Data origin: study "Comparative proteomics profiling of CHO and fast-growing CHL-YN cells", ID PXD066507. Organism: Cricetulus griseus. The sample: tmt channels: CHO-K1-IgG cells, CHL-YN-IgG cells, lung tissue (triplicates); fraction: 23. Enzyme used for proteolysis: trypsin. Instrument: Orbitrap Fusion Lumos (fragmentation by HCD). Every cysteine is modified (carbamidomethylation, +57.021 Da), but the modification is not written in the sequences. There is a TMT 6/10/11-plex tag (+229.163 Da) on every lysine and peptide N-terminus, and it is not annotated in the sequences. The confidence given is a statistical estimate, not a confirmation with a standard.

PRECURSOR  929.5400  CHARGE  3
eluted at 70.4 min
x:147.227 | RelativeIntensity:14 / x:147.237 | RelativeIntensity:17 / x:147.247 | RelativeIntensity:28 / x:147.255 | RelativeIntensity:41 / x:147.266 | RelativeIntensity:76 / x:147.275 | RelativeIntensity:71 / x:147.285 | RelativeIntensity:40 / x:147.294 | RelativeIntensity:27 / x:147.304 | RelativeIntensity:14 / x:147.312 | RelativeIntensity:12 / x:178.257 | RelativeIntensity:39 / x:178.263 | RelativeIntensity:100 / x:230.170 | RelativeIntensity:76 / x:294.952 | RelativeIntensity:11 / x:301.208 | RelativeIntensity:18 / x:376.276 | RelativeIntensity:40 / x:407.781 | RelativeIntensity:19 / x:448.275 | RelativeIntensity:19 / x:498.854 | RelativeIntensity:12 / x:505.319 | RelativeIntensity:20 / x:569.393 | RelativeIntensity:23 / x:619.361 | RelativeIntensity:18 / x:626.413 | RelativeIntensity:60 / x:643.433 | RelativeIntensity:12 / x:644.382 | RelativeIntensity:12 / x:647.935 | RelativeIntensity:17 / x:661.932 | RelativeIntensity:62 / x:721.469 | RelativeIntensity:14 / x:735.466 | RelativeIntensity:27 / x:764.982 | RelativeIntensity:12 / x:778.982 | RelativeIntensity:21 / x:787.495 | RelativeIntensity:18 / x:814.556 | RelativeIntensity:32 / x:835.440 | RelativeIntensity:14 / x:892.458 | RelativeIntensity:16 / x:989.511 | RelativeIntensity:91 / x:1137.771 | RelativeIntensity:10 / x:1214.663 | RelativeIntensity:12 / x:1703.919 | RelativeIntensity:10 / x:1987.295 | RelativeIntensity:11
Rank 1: NIKPLLNAFSQLPGSENEK
Posterior probability: 99%
PTMs: only the fixed ones | Elemental formula: C117[13C]12H211N28[15N]3O36 | Precursor error: +1.3 ppm | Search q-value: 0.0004 | Order taken from the database: N1-K3, P4-L6, Q11-L12, S15-E16
Explained peaks:
mz,ion
989.511,y7
230.170,intact tag
661.932,b8++
626.413,b7++
376.276,y1
814.556,b3
735.466,b9++
569.393,b6++
778.982,b10++
505.319,y2
407.781,b3++
619.361,y3
892.458,y6
835.440,y5
1137.771,b6